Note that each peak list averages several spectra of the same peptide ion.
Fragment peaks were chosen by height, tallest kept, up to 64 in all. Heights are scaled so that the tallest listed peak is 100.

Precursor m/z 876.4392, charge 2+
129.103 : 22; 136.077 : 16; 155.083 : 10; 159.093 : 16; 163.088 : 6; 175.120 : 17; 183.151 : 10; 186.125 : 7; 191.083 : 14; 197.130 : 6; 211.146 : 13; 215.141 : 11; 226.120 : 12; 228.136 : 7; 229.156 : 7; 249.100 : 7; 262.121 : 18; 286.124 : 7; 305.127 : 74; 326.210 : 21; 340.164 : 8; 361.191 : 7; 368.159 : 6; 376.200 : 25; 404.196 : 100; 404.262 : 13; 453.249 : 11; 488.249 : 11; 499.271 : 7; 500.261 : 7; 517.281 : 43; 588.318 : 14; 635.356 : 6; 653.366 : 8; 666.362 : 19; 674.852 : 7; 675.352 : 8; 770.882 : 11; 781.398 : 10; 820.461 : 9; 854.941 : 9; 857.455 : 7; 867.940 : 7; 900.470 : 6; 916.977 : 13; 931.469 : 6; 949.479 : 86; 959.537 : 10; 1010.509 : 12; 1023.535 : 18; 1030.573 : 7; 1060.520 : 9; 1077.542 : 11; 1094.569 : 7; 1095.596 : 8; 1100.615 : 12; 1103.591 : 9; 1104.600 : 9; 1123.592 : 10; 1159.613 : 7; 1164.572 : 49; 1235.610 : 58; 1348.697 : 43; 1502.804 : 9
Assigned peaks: {"129.103": "y1-H2O", "163.088": "a1", "191.083": "b1", "226.120": "int QP", "305.127": "b2", "376.200": "a3", "404.196": "b3", "404.262": "y3", "499.271": "b4-H2O", "517.281": "b4", "588.318": "b5", "666.362": "y5", "674.852": "y12²⁺", "675.352": "b6", "867.940": "p-NH3²⁺", "900.470": "b8", "931.469": "y8-H2O", "949.479": "y8", "1060.520": "y9-NH3", "1077.542": "y9", "1164.572": "y10", "1235.610": "y11", "1348.697": "y12"}
Interpretation: [+43.0058]-FNVLASQPADFDRTK
Conf.: 99%
Chemical formula: C77H118N22O25
Calculated mass: 1750.8638 Da
Intensity explained: 61%
Bond coverage: 10 of 14

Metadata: The sample originates from Escherichia coli. Ions fragmented via HCD.